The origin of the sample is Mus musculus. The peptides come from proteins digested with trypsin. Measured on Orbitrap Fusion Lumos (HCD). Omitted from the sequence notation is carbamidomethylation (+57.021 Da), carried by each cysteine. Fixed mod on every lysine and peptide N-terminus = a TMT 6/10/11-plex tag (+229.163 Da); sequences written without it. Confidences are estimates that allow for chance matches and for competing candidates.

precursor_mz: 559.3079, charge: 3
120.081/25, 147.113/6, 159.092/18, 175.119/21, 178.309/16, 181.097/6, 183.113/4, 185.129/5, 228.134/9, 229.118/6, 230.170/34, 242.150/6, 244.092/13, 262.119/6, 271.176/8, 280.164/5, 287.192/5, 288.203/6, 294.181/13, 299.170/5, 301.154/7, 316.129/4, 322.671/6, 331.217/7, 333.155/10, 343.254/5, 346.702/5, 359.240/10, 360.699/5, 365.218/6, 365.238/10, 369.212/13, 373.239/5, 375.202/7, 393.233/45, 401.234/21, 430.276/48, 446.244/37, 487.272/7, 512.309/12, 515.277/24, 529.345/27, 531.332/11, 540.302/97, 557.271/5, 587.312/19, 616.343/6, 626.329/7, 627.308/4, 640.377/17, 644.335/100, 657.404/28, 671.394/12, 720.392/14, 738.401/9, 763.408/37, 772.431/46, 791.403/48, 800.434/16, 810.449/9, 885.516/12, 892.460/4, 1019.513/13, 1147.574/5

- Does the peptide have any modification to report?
  No.

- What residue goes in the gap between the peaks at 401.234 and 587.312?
  The peaks are 186.078 apart, matching tryptophan (W) with residue mass 186.079.

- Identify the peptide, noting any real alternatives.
  GNWGFLDQVAALR
Certainty: 0.99

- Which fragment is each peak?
  b4+ = 644.34, y4+ = 430.28, b5+ = 791.40, y7+ = 772.43, a5+ = 763.41, whole tag = 230.17, y6+ = 657.40, y5+ = 529.35, imm F = 120.08, y1+ = 175.12, b2+ = 401.23, b3+ = 587.31, imm W = 159.09, y6-NH3+ = 640.38, int DQ = 244.09, b7+ = 1019.51, y8+ = 885.52, y3+ = 359.24, int QV = 228.13, y2-NH3+ = 271.18, b4-H2O+ = 626.33, int LD = 229.12, int VAA = 242.15, y2+ = 288.20, a4+ = 616.34, int AL = 185.13, b8+ = 1147.57, int QVA = 299.17, b1+ = 287.19, a2+ = 373.24, b4-NH3+ = 627.31